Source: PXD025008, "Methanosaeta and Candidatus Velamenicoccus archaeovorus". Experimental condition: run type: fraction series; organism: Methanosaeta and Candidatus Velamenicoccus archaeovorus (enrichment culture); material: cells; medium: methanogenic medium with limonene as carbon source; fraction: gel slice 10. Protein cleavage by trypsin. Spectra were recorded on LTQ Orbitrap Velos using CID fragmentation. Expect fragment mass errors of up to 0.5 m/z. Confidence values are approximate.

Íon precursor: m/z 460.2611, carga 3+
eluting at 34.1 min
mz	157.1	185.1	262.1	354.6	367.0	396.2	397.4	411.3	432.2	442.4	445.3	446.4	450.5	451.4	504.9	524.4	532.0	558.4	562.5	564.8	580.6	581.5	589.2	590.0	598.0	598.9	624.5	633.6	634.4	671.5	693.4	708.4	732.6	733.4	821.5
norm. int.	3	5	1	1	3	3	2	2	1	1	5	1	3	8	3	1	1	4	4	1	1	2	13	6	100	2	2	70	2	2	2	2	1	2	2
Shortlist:
#1 IAADHAEIILNAK, high, 99%
PTMs: none; Formula: C61H103N17O19; Precursor error: -0.1 ppm; Explained intensity: 81%; Bond coverage: 8 of 12; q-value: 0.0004; Stretches of unproven order: H5-E7, L10-N11, A12-K13
Fragment matches:
ion	m/z
b(2)	185.1
y(4)	445.3
y(4) iso1	446.4
y(9)++	504.9
y(5)	558.4
y(10)++	562.5
b(11)++	581.5
y(11)-H2O++ or y(11)-NH3++	589.2
y(11)++	598.0
y(12)++	633.6
y(6)	671.5
b(7)	708.4
b(8)	821.5